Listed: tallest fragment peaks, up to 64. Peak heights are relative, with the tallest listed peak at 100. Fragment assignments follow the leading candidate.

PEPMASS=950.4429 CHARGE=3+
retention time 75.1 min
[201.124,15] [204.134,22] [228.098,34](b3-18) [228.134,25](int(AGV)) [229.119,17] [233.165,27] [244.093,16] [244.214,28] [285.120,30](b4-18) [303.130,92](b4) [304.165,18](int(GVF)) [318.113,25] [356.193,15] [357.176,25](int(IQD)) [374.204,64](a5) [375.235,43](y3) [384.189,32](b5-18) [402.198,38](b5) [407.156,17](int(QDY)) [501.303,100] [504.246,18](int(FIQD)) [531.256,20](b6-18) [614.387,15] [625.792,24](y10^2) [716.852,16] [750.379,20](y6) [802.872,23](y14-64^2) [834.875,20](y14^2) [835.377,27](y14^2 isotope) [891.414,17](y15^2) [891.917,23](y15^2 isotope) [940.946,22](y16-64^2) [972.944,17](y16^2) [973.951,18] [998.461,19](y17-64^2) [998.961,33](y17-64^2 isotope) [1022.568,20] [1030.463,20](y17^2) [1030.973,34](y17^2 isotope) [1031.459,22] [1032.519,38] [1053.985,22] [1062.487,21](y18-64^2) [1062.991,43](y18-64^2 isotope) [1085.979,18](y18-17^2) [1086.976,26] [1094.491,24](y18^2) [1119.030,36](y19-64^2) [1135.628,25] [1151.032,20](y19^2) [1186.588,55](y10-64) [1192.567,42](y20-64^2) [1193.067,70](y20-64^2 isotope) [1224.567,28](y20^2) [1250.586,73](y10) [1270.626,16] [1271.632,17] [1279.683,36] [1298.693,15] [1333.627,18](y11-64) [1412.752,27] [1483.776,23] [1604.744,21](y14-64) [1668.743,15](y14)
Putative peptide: SSAGVFIQDYLGDVM[+15.9949]PC[+57.0215]KDM[+15.9949]IDTVR
ID confidence: good, 90%
Modified residues: oxidation on M15, carbamidomethylation on C17 and oxidation on M20
Chemical formula: C121H193N31O42S3
Monoisotopic mass: 2848.3082 Da
Mass error: -0.4 ppm
Intensity explained: 67%
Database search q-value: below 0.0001
Species: Entamoeba histolytica
Observed mass: 2848.307 Da

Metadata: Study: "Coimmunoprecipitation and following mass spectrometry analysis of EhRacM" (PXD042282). The sample comes from Entamoeba histolytica HM-1:IMSS. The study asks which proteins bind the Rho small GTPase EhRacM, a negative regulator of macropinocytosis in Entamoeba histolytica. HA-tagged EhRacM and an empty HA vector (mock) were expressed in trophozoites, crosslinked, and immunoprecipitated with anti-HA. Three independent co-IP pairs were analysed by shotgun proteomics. Sample details: strain: HM-1:IMSS; material: trophozoites; genotype: HA-EhRacM overexpression; treatment: DSP crosslinking; medium: BIS medium; extract: anti-HA co-immunoprecipitation eluate. Peptides were generated by digestion with trypsin. The mass spectrometer was Orbitrap Fusion Lumos.